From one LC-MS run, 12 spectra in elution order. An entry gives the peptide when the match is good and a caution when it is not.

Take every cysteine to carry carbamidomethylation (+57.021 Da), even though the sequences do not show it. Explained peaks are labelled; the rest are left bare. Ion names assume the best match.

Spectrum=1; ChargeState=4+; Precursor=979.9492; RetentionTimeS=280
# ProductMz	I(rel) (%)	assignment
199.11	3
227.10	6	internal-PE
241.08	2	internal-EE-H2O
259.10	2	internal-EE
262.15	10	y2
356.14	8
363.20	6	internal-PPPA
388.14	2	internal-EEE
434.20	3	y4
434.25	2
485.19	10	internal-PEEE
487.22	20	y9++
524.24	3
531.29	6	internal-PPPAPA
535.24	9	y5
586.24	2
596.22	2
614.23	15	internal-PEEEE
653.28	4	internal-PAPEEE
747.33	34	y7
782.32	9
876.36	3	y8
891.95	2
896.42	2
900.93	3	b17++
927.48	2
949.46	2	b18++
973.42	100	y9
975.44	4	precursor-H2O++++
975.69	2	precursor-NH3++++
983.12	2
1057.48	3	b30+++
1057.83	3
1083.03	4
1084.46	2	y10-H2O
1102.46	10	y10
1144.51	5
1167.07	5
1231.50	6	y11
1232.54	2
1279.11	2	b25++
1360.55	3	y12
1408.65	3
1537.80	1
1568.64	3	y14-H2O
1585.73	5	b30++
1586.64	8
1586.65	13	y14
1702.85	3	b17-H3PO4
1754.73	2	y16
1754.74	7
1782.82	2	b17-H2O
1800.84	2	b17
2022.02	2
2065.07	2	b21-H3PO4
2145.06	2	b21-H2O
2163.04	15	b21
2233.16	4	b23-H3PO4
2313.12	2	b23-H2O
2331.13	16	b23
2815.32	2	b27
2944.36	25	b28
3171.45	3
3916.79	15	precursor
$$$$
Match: AAS[Phospho]PATSKPEPKPVEETPPPAPAPEEEEPEPDTGDSR (0.45); or AASPATSKPEPKPVEET[Phospho]PPPAPAPEEEEPEPDTGDSR (0.20); or AASPATS[Phospho]KPEPKPVEETPPPAPAPEEEEPEPDTGDSR (0.15); or AASPAT[Phospho]SKPEPKPVEETPPPAPAPEEEEPEPDTGDSR (0.10)
These differ only in where the modification sits.

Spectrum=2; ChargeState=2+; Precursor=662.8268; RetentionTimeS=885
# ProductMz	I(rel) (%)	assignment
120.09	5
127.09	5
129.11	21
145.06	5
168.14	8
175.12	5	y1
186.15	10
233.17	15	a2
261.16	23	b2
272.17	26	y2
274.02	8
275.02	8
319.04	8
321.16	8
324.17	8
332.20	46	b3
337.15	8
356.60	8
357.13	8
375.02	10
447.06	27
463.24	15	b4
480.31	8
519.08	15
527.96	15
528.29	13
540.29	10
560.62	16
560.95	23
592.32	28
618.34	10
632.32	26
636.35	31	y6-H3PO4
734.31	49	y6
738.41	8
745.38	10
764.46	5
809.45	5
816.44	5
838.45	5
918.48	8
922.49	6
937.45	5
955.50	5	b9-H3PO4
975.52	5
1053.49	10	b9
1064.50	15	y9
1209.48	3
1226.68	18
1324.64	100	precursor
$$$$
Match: FLAMKPPTS[Phospho]PR (0.90); or FLAMKPPT[Phospho]SPR (0.10)
These differ only in where the modification sits.

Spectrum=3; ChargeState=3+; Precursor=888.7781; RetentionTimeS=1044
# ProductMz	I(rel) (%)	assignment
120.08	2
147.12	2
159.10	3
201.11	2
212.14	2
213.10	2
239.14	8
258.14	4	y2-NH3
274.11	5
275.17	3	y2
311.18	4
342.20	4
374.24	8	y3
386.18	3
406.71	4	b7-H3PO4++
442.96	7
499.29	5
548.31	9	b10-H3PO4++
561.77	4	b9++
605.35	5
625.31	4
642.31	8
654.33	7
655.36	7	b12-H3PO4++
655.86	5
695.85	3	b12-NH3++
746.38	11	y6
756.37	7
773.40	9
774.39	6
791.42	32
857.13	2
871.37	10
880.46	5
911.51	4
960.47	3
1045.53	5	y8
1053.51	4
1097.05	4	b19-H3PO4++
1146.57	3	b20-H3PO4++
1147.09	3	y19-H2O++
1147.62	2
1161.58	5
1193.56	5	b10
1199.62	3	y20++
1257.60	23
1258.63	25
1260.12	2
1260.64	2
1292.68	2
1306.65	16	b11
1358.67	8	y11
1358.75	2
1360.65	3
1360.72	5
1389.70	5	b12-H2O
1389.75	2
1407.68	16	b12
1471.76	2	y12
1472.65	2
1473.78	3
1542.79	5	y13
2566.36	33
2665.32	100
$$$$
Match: S[Phospho]VSRRDEVIALTPDWIWGEVQK (0.80); or SVS[Phospho]RRDEVIALTPDWIWGEVQK (0.05)
These differ only in where the modification sits.

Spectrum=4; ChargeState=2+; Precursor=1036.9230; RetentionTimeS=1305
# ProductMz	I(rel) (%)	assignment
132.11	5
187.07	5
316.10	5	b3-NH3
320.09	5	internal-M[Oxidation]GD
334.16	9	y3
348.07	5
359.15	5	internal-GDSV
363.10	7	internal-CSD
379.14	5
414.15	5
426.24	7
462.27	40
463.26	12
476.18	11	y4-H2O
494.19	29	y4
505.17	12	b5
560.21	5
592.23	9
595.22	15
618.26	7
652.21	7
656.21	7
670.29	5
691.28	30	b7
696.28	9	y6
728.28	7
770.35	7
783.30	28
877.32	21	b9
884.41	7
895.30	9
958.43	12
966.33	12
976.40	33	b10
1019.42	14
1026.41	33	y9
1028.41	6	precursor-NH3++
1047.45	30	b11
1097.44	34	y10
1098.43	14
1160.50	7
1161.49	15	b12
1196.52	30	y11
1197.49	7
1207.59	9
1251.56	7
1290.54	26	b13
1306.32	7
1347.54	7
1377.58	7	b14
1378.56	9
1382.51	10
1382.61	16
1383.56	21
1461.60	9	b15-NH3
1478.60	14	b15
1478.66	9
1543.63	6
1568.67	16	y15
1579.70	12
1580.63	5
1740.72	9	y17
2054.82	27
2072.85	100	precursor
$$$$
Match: GQM[Oxidation]GDSVGEVANESTTCSDL (0.99)

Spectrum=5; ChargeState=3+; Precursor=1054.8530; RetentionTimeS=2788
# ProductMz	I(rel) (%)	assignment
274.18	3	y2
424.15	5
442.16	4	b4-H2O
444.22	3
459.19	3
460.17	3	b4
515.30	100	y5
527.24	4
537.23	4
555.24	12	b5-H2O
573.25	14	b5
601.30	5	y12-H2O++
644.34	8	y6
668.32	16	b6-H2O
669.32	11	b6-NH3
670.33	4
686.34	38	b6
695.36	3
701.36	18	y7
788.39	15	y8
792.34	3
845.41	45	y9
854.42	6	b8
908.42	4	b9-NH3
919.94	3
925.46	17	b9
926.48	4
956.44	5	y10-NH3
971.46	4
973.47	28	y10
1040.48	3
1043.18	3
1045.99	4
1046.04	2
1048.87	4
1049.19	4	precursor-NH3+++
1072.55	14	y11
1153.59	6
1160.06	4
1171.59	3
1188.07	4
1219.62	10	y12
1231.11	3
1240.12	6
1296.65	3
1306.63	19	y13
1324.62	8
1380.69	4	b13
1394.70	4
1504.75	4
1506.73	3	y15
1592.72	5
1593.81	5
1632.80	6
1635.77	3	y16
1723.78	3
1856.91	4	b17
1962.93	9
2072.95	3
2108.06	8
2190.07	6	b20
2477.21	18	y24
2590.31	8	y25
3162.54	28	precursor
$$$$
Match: EENSILPAAMPQVFESISFVQGSGEPGSVR (0.99)

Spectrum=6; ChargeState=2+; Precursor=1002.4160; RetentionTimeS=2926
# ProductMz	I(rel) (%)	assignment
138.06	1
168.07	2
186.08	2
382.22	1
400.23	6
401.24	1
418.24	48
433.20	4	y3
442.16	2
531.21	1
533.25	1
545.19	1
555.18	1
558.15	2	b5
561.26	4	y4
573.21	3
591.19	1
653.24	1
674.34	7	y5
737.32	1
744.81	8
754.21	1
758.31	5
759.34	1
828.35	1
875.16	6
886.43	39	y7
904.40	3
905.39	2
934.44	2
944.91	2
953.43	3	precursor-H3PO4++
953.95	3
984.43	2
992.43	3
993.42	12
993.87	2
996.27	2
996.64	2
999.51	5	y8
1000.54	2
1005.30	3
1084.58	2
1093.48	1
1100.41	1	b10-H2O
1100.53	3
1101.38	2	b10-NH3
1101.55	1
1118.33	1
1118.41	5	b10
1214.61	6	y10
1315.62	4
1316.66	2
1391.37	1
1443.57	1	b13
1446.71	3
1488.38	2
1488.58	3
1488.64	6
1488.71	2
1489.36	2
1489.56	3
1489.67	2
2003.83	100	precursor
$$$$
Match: S[Phospho]SSDTMTNTLPDLQEER (0.50); or SSSDT[Phospho]MTNTLPDLQEER (0.30); or SSS[Phospho]DTMTNTLPDLQEER (0.10); or SS[Phospho]SDTMTNTLPDLQEER (0.05)
These differ only in where the modification sits.

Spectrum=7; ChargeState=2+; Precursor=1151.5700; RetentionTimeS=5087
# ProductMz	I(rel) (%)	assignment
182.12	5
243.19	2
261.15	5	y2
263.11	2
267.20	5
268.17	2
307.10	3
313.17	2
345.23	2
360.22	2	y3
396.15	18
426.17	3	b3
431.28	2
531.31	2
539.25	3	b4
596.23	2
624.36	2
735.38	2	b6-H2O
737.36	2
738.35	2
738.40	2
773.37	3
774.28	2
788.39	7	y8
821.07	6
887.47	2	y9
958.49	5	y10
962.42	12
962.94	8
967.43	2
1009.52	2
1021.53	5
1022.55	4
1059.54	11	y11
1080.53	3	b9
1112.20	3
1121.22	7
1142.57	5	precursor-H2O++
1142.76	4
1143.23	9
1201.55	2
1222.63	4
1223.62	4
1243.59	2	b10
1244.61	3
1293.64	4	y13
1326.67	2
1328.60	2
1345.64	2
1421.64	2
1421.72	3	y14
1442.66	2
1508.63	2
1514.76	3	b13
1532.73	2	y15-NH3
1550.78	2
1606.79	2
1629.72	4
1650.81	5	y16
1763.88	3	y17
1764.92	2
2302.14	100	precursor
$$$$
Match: FDYILTQQAYTAVDNGAAVNK (0.99)

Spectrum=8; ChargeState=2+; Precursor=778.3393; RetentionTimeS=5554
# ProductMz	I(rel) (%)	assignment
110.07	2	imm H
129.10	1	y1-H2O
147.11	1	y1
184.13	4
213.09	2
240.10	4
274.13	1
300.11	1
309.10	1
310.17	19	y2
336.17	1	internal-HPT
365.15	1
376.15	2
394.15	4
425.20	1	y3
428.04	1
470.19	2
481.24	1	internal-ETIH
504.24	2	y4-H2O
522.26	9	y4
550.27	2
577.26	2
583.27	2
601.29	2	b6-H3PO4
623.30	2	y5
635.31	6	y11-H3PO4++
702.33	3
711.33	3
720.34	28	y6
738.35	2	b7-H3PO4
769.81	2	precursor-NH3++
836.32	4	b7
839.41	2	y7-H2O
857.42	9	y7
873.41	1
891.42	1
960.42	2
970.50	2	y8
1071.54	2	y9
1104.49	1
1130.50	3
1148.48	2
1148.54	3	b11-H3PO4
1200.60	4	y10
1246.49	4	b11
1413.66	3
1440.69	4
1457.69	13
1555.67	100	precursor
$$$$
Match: STS[Phospho]ETIHPTPDYK (0.65); or S[Phospho]TSETIHPTPDYK (0.25)
These differ only in where the modification sits.

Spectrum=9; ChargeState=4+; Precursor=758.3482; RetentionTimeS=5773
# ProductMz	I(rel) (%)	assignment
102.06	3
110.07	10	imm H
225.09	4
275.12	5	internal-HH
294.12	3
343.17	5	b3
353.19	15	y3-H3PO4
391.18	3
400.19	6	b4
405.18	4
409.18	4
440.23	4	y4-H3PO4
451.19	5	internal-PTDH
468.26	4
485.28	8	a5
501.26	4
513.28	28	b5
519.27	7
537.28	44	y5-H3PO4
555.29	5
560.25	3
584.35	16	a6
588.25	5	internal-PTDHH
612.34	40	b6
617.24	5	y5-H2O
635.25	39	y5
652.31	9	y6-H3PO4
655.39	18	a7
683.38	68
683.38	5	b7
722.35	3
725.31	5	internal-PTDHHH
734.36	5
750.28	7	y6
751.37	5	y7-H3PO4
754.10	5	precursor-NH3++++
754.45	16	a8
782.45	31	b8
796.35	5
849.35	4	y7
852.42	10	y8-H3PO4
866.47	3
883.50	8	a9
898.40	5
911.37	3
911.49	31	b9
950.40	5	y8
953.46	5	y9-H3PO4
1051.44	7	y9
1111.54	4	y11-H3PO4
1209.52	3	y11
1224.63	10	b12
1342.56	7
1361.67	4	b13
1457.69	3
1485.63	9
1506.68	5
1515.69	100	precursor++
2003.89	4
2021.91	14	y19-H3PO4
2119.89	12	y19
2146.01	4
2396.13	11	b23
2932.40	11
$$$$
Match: RGEGLVAVEPTDHHHADGTTTVDPSHS[Phospho]K (0.90); or RGEGLVAVEPTDHHHADGTTTVDPS[Phospho]HSK (0.10)
These differ only in where the modification sits.

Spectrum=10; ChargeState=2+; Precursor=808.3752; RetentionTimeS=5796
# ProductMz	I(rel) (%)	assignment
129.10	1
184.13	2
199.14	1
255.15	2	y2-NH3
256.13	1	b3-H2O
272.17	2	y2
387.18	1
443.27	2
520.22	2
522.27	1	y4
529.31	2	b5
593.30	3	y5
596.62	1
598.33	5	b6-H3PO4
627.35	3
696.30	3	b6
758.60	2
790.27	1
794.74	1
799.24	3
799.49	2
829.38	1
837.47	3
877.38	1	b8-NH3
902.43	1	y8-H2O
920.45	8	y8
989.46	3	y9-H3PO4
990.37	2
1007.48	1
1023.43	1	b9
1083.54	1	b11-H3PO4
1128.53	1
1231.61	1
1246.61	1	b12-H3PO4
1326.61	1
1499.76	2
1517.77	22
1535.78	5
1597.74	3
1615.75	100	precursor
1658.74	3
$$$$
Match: SSVVRS[Phospho]PTEASYPR (0.75); or S[Phospho]SVVRSPTEASYPR (0.10); or SS[Phospho]VVRSPTEASYPR (0.05)
These differ only in where the modification sits.

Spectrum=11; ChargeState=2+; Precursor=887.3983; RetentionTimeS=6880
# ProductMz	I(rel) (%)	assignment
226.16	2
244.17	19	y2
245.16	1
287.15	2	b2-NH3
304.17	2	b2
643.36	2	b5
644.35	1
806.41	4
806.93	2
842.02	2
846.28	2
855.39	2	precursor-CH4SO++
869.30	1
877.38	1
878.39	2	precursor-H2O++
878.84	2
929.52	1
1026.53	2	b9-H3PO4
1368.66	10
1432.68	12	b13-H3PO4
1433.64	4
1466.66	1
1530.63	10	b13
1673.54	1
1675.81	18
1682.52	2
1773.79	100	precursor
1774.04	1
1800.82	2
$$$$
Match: FRPLESQVS[Phospho]M[Oxidation]GSDPK (0.35); or FRPLES[Phospho]QVSM[Oxidation]GSDPK (0.35); or FRPLESQVSM[Oxidation]GS[Phospho]DPK (0.20)
These differ only in where the modification sits.

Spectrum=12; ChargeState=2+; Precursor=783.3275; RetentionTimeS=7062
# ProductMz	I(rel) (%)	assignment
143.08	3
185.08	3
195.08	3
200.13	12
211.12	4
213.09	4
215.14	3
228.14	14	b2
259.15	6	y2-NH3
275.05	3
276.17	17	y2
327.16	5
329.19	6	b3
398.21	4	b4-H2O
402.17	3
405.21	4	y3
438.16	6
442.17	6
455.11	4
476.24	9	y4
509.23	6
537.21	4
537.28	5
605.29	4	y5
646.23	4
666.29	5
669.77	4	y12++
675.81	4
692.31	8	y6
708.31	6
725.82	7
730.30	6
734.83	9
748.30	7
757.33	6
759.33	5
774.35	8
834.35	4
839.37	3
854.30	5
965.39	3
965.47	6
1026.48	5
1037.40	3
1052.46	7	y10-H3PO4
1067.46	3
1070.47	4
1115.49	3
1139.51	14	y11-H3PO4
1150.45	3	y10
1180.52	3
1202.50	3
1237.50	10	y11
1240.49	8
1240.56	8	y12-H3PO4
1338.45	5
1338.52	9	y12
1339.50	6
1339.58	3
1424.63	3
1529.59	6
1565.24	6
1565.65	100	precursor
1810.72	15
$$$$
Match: NLTSSGS[Phospho]FSEAETR (0.40); or NLTS[Phospho]SGSFSEAETR (0.30); or NLTSS[Phospho]GSFSEAETR (0.25)
These differ only in where the modification sits.

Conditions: The sample: organism: Physcomitrella patens. Protein cleavage by trypsin. Run on TripleTOF 5600.